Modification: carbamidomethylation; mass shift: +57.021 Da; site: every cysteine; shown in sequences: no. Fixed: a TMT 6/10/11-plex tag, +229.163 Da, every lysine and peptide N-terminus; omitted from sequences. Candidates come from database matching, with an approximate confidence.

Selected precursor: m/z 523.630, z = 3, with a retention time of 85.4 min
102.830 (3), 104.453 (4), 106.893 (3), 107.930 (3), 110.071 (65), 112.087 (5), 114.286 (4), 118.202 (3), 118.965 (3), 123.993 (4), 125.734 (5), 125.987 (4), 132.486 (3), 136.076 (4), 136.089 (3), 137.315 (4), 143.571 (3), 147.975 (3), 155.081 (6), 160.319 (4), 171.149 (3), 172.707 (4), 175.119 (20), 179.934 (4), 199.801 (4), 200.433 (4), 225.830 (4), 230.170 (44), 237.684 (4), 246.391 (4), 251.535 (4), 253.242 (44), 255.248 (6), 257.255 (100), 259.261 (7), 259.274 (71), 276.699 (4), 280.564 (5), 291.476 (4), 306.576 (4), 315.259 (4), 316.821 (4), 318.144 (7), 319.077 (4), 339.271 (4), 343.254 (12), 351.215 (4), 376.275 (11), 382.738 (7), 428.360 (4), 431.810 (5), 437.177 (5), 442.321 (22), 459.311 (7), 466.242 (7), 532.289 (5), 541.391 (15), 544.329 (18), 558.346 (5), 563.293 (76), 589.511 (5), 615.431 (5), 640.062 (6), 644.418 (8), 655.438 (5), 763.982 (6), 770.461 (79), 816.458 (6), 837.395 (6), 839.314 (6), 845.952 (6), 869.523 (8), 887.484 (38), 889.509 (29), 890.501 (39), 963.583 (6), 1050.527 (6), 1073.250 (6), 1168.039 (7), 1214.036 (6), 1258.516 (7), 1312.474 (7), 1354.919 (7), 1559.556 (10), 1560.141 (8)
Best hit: LVVNDVHPGYAR (near certain)
Elemental formula: C68[13C]4H114N19[15N]O19
Cleavages seen: 9 of 11
Identified fragments: imm. H = 110.071, imm. R-17 = 112.087, imm. Y = 136.076, y1 = 175.119, tag ion = 230.170, a1 = 315.259, internal PGY = 318.144, b1 = 343.254, b2 = 442.321, y4 = 466.242, b3 = 541.391, y5 = 563.293, b4 = 655.438, b5 = 770.461, b6 = 869.523

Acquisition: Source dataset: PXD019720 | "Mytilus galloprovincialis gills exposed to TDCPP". This one is from Mytilus galloprovincialis. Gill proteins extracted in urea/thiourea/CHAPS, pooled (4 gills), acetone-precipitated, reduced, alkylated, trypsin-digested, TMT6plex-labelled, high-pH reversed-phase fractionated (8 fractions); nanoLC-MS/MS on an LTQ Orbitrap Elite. Experimental condition: run type: fraction series; material: gills; mixed conditions: control, solvent control (acetone) and TDCPP 10 µg/L at 7 and 28 days; extract: high pH reversed-phase peptide fraction; fraction: fraction 4. Enzyme used for proteolysis: trypsin. For these measurements the instrument was LTQ Orbitrap Elite.